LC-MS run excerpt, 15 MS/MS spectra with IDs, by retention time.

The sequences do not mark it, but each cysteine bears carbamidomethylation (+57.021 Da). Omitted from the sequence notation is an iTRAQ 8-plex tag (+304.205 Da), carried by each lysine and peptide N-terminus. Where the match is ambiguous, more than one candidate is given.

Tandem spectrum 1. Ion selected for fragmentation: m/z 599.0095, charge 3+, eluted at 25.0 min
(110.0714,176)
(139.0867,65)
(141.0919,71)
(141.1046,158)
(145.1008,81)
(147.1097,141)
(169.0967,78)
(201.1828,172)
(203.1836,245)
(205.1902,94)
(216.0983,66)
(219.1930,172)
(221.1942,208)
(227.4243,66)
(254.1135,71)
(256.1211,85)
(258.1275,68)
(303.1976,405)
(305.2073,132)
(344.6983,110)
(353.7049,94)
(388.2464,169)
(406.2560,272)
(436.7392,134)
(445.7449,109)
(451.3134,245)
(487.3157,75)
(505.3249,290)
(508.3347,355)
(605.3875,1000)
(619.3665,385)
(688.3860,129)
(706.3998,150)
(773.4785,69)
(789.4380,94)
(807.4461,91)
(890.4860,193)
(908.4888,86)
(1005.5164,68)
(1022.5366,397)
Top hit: TVNSTTNPAPGK (99%)
Peaks accounted for: 169.0967 -> int. PA, 216.0983 -> int. TN, 303.1976 -> y3++, 406.2560 -> b1+, 451.3134 -> y1+, 487.3157 -> b2-H2O+, 505.3249 -> b2+, 508.3347 -> y2+, 605.3875 -> y3+, 619.3665 -> b3+, 688.3860 -> b4-H2O+, 706.3998 -> b4+, 773.4785 -> y5+, 789.4380 -> b5-H2O+, 807.4461 -> b5+, 890.4860 -> b6-H2O+, 908.4888 -> b6+, 1005.5164 -> b7-NH3+, 1022.5366 -> b7+

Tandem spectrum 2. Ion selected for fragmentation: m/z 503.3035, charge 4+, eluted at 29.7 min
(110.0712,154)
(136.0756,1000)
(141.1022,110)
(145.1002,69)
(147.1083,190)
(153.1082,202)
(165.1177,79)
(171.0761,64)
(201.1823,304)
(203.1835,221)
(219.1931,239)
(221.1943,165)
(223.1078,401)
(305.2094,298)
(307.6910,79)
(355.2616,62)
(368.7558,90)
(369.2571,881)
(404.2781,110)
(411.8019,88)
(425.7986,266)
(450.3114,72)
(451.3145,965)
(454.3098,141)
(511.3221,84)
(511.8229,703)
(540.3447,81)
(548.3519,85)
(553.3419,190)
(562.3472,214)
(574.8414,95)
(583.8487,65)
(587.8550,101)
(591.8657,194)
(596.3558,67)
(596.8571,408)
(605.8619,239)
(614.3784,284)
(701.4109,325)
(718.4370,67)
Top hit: KIGDTSVSYK (99%)
Peaks accounted for: 136.0756 -> Y immonium, 305.2094 -> whole tag, 307.6910 -> y2++, 369.2571 -> b1++, 425.7986 -> b2++, 451.3145 -> y1+, 454.3098 -> b3++, 511.8229 -> b4++, 553.3419 -> b5-H2O++, 562.3472 -> b5++, 596.8571 -> b6-H2O++, 605.8619 -> b6++, 614.3784 -> y2+, 701.4109 -> y3+

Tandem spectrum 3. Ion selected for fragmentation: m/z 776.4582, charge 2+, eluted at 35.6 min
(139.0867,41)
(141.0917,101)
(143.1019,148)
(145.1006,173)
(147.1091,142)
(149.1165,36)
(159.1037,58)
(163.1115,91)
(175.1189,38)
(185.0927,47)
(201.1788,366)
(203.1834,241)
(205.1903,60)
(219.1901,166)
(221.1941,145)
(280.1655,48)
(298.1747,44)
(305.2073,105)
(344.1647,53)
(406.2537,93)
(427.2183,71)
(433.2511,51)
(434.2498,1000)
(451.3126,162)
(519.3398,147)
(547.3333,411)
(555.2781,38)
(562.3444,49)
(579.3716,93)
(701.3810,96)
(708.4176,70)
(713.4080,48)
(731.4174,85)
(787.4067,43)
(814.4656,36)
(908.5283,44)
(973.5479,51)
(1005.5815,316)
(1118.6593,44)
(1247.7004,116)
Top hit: ELPSLEQK (99%)
Peaks accounted for: 280.1655 -> int. LPS-H2O, 298.1747 -> int. LPS, 305.2073 -> whole tag, 406.2537 -> a1+, 427.2183 -> int. PSLE, 434.2498 -> b1+, 451.3126 -> y1+, 519.3398 -> a2+, 547.3333 -> b2+, 562.3444 -> y2-NH3+, 579.3716 -> y2+, 708.4176 -> y3+, 713.4080 -> b4-H2O+, 731.4174 -> b4+, 908.5283 -> y5+, 973.5479 -> b6+, 1005.5815 -> y6+, 1118.6593 -> y7+

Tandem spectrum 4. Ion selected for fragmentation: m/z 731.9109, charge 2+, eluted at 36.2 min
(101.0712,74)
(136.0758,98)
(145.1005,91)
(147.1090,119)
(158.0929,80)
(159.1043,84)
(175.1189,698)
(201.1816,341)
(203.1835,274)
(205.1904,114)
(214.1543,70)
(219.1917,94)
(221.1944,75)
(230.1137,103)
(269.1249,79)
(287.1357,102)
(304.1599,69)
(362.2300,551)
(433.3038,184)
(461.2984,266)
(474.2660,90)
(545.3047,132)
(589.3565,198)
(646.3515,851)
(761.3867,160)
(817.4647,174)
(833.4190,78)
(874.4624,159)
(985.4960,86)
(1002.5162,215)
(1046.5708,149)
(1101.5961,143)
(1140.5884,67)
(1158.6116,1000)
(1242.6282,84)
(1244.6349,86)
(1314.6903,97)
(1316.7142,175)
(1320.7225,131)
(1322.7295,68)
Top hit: GVQLDTAGLER (99%)
Peaks accounted for: 101.0712 -> Q immonium, 158.0929 -> y1-NH3+, 175.1189 -> y1+, 230.1137 -> int. TAG, 287.1357 -> y2-NH3+, 304.1599 -> y2+, 362.2300 -> b1+, 433.3038 -> a2+, 461.2984 -> b2+, 474.2660 -> y4+, 545.3047 -> y5+, 589.3565 -> b3+, 646.3515 -> y6+, 761.3867 -> y7+, 817.4647 -> b5+, 874.4624 -> y8+, 985.4960 -> y9-NH3+, 1002.5162 -> y9+, 1046.5708 -> b8+, 1101.5961 -> y10+

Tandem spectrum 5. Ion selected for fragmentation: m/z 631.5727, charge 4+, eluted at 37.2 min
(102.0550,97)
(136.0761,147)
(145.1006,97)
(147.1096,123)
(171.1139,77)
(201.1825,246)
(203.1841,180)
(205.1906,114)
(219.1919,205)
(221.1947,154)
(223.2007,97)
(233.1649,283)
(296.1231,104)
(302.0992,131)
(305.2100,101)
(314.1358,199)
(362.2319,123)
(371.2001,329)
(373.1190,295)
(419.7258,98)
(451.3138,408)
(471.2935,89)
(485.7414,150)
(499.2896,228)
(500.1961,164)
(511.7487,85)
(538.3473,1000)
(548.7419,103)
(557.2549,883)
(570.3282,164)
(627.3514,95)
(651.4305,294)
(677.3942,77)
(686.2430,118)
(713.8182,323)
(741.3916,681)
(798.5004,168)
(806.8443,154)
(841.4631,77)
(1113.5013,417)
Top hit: GHAGNPCDPTDEGIFISK (99%)
Peaks accounted for: 102.0550 -> E immonium, 171.1139 -> int. GI, 296.1231 -> int. DPT-H2O, 302.0992 -> int. DEG, 305.2100 -> whole tag, 314.1358 -> int. DPT, 362.2319 -> b1+, 371.2001 -> b5++, 373.1190 -> int. PCD, 419.7258 -> b6++, 451.3138 -> y1+, 471.2935 -> a2+, 499.2896 -> b2+, 500.1961 -> int. PTDEG, 538.3473 -> y2+, 548.7419 -> b8-NH3++, 557.2549 -> b8++, 570.3282 -> b3+, 627.3514 -> b4+, 651.4305 -> y3+, 686.2430 -> int. PCDPTD, 713.8182 -> b11++, 741.3916 -> b5+, 798.5004 -> y4+, 806.8443 -> b13++, 1113.5013 -> b8+

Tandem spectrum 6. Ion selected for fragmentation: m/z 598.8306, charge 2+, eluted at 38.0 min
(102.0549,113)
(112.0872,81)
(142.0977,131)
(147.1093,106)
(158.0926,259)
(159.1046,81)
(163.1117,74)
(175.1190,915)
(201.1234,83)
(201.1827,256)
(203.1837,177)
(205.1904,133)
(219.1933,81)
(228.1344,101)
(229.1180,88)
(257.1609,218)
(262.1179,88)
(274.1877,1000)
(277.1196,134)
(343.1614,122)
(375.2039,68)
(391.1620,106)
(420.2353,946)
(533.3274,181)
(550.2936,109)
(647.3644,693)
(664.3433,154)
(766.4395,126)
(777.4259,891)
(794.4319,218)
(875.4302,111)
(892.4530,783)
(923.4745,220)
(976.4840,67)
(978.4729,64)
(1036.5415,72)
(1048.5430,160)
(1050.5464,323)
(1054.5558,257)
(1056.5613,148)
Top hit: DLNFEVR (99%)
Peaks accounted for: 102.0549 -> E immonium, 112.0872 -> R-NH3 immonium, 158.0926 -> y1-NH3+, 175.1190 -> y1+, 201.1234 -> int. EV-CO, 228.1344 -> int. LN, 229.1180 -> int. EV, 257.1609 -> y2-NH3+, 262.1179 -> int. NF, 274.1877 -> y2+, 277.1196 -> int. FE, 375.2039 -> int. LNF, 391.1620 -> int. NFE, 420.2353 -> b1+, 533.3274 -> b2+, 550.2936 -> y4+, 647.3644 -> b3+, 664.3433 -> y5+, 766.4395 -> a4+, 777.4259 -> y6+, 794.4319 -> b4+, 923.4745 -> b5+

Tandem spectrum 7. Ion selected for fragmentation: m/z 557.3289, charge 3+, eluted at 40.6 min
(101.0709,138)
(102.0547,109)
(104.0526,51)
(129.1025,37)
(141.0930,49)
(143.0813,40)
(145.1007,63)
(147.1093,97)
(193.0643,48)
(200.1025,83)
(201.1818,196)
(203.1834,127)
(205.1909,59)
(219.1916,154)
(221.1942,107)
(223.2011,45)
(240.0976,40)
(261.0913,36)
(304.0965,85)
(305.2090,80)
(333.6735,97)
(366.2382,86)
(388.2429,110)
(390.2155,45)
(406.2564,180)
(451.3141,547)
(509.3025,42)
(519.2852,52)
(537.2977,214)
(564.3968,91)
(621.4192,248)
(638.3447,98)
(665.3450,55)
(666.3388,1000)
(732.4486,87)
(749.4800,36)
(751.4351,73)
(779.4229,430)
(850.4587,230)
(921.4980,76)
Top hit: TMELAAQGLK (99%)
Peaks accounted for: 101.0709 -> Q immonium, 102.0547 -> E immonium, 104.0526 -> M immonium, 143.0813 -> int. AA, 200.1025 -> int. AQ, 305.2090 -> whole tag, 406.2564 -> b1+, 451.3141 -> y1+, 509.3025 -> a2+, 519.2852 -> b2-H2O+, 537.2977 -> b2+, 564.3968 -> y2+, 621.4192 -> y3+, 638.3447 -> a3+, 666.3388 -> b3+, 732.4486 -> y4-NH3+, 749.4800 -> y4+, 779.4229 -> b4+, 850.4587 -> b5+, 921.4980 -> b6+

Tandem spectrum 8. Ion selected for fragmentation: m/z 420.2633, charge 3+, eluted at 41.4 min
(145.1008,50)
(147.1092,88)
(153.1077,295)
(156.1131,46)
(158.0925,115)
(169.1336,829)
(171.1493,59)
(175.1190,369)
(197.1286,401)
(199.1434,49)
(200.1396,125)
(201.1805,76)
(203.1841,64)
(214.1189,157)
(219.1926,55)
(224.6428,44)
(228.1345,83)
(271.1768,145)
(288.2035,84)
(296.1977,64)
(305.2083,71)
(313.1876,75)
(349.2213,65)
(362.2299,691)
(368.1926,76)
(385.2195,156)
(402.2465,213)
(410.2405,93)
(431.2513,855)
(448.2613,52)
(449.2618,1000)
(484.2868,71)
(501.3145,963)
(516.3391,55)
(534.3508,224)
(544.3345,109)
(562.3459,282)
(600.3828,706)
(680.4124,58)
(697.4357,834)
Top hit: GSLPVVNLR (99%)
Peaks accounted for: 158.0925 -> y1-NH3+, 169.1336 -> int. PV-CO, 171.1493 -> int. VV-CO, 175.1190 -> y1+, 197.1286 -> int. PV, 199.1434 -> int. VV, 200.1396 -> int. NL-CO, 214.1189 -> int. VN, 228.1345 -> int. NL, 271.1768 -> y2-NH3+, 288.2035 -> y2+, 296.1977 -> int. PVV, 313.1876 -> int. VVN, 349.2213 -> y6++, 362.2299 -> b1+, 385.2195 -> y3-NH3+, 402.2465 -> y3+, 410.2405 -> int. PVVN, 431.2513 -> b2-H2O+, 449.2618 -> b2+, 484.2868 -> y4-NH3+, 501.3145 -> y4+, 534.3508 -> a3+, 544.3345 -> b3-H2O+, 562.3459 -> b3+, 600.3828 -> y5+, 680.4124 -> y6-NH3+, 697.4357 -> y6+

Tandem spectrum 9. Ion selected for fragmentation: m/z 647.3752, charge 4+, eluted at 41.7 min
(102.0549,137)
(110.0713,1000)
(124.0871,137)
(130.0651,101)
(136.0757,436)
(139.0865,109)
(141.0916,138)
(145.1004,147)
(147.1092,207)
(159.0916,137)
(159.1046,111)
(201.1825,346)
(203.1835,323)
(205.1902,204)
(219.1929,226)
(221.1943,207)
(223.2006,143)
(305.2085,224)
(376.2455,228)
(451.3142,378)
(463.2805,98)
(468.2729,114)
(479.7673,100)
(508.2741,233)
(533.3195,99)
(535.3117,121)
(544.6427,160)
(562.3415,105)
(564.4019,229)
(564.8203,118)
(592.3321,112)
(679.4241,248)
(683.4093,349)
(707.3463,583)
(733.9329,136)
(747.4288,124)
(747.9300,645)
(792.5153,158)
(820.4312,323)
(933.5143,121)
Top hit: ASEDLLKEHYIDLK (99%)
Peaks accounted for: 102.0549 -> E immonium, 110.0713 -> H immonium, 136.0757 -> Y immonium, 305.2085 -> whole tag, 376.2455 -> b1+, 451.3142 -> y1+, 463.2805 -> b2+, 544.6427 -> b9+++, 564.4019 -> y2+, 679.4241 -> y3+, 683.4093 -> b7++, 707.3463 -> b4+, 747.9300 -> b8++, 792.5153 -> y4+, 820.4312 -> b5+, 933.5143 -> b6+

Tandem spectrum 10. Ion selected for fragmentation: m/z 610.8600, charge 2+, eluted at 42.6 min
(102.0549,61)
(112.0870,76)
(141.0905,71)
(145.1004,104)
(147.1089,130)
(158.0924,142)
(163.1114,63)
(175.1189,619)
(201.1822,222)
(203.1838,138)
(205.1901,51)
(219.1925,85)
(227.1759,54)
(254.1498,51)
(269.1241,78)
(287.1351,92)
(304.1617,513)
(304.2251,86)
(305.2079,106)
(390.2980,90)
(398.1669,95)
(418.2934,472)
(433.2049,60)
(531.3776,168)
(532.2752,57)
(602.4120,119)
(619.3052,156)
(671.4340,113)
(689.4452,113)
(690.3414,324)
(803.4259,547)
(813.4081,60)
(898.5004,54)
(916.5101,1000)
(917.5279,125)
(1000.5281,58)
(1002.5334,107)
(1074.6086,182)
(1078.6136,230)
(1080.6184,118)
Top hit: LLASVEER (99%)
Peaks accounted for: 102.0549 -> E immonium, 112.0870 -> R-NH3 immonium, 158.0924 -> y1-NH3+, 175.1189 -> y1+, 287.1351 -> y2-NH3+, 304.1617 -> y2+, 390.2980 -> a1+, 418.2934 -> b1+, 433.2049 -> y3+, 531.3776 -> b2+, 532.2752 -> y4+, 602.4120 -> b3+, 619.3052 -> y5+, 671.4340 -> b4-H2O+, 689.4452 -> b4+, 690.3414 -> y6+, 803.4259 -> y7+

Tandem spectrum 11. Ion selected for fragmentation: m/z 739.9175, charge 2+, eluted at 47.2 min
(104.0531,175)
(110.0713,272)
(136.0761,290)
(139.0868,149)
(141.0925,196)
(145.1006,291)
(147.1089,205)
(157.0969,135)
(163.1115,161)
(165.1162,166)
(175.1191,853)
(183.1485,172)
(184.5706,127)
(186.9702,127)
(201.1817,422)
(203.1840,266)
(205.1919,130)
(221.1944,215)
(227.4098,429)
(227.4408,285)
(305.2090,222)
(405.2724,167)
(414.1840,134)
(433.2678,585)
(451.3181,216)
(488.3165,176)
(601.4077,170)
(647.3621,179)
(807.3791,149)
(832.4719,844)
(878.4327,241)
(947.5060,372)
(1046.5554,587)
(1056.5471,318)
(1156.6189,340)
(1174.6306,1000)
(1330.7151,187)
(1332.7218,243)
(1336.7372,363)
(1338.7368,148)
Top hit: QVDCALSLIR (99%)
Peaks accounted for: 175.1191 -> y1+, 405.2724 -> a1+, 433.2678 -> b1+, 488.3165 -> y4+, 601.4077 -> y5+, 647.3621 -> b3+, 832.4719 -> y7+, 878.4327 -> b5+, 947.5060 -> y8+, 1046.5554 -> y9+, 1174.6306 -> b8-NH3+

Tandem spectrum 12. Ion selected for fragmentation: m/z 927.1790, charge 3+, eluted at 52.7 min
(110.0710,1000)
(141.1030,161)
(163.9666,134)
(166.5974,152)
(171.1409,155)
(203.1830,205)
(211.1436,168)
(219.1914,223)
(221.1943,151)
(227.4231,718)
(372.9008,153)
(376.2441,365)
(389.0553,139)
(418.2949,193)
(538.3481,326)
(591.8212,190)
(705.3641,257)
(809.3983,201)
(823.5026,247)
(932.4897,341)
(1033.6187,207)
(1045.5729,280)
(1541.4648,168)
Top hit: AVDDLNLHSYSNLPIWVSK (90%)
Peaks accounted for: 110.0710 -> H immonium, 211.1436 -> int. LP, 376.2441 -> b1+, 538.3481 -> y2+, 591.8212 -> b8++, 705.3641 -> b4+, 823.5026 -> y4+, 932.4897 -> b6+, 1033.6187 -> y6+, 1045.5729 -> b7+

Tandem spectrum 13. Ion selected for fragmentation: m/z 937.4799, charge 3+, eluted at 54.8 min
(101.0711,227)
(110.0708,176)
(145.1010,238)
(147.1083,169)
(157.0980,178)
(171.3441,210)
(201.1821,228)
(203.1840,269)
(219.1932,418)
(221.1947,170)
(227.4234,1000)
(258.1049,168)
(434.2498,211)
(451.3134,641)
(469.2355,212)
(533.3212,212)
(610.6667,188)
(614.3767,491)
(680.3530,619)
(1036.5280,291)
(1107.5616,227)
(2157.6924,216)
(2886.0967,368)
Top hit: EVM(+15.99)QEVAQLSQFDEELYK (90%)
Peaks accounted for: 101.0711 -> Q immonium, 434.2498 -> b1+, 451.3134 -> y1+, 533.3212 -> b2+, 614.3767 -> y2+, 680.3530 -> b3+, 1036.5280 -> b6+, 1107.5616 -> b7+

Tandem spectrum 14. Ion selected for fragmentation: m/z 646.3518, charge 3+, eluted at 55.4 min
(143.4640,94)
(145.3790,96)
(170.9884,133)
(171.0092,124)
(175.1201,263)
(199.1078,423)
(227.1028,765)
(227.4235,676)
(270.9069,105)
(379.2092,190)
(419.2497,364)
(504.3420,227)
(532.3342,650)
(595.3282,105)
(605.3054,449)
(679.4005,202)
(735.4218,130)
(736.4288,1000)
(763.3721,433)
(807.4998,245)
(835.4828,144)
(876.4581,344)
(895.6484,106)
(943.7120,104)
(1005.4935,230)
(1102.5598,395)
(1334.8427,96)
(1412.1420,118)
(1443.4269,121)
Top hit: GGLFGVPELSAPEGFR (99%)
Peaks accounted for: 175.1201 -> y1+, 199.1078 -> int. PE-CO, 227.1028 -> int. PE, 379.2092 -> y3+, 419.2497 -> b2+, 504.3420 -> a3+, 532.3342 -> b3+, 605.3054 -> y5+, 679.4005 -> b4+, 736.4288 -> b5+, 763.3721 -> y7+, 807.4998 -> a6+, 835.4828 -> b6+, 876.4581 -> y8+, 1005.4935 -> y9+, 1102.5598 -> y10+

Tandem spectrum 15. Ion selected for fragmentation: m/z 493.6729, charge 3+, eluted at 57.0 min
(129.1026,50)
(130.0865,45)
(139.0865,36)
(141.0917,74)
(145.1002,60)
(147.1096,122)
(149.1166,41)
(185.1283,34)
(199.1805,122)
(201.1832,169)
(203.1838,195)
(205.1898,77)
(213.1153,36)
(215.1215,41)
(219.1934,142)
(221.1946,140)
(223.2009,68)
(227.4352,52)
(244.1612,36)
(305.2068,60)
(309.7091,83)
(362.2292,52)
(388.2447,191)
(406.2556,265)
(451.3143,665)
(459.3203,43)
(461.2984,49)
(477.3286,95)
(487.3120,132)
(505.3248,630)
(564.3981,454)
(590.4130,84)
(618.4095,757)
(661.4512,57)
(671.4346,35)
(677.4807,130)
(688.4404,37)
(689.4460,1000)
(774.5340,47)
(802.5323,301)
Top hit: TVLALILK (99%)
Peaks accounted for: 185.1283 -> int. LA, 406.2556 -> b1+, 451.3143 -> y1+, 477.3286 -> a2+, 487.3120 -> b2-H2O+, 505.3248 -> b2+, 564.3981 -> y2+, 590.4130 -> a3+, 618.4095 -> b3+, 661.4512 -> a4+, 671.4346 -> b4-H2O+, 677.4807 -> y3+, 689.4460 -> b4+, 774.5340 -> a5+, 802.5323 -> b5+

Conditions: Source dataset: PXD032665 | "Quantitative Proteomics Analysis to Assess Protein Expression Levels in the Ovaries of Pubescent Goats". Organism of origin: Capra hircus. Experimental condition: strain: Anhui white goat; material: ovary; itraq mix: prepubertal and pubertal ovaries. The peptides result from digestion with trypsin. The instrument in this experiment was Q Exactive HF.